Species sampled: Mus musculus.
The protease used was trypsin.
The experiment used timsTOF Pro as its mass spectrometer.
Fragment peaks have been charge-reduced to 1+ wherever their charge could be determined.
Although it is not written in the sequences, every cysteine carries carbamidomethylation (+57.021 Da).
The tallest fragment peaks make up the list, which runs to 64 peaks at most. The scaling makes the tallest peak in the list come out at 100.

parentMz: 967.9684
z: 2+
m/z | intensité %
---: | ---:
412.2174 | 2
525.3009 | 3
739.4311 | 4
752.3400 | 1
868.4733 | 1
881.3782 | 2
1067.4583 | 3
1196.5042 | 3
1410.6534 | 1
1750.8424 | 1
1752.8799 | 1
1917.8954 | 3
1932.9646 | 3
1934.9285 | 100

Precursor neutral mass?
Mass (neutral) 1933.922 Da, computed as (m/z − 1.00728) × 2.

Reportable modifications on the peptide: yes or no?
Yes, list hydroxyisobutyrylation on K6.

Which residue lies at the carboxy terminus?
Lysine, symbol K.

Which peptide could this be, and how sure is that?
SPQVLK[hydroxyisobutyryl]EWEYCGQPK (prob. 0.90)

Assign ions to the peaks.
752.3400 (y6+), 881.3782 (y7+), 1067.4583 (y8+), 1196.5042 (y9+), 1750.8424 (y13+), 412.2174 (b4+), 525.3009 (b5+), 739.4311 (b6+), 868.4733 (b7+), 1934.9285 (parent+)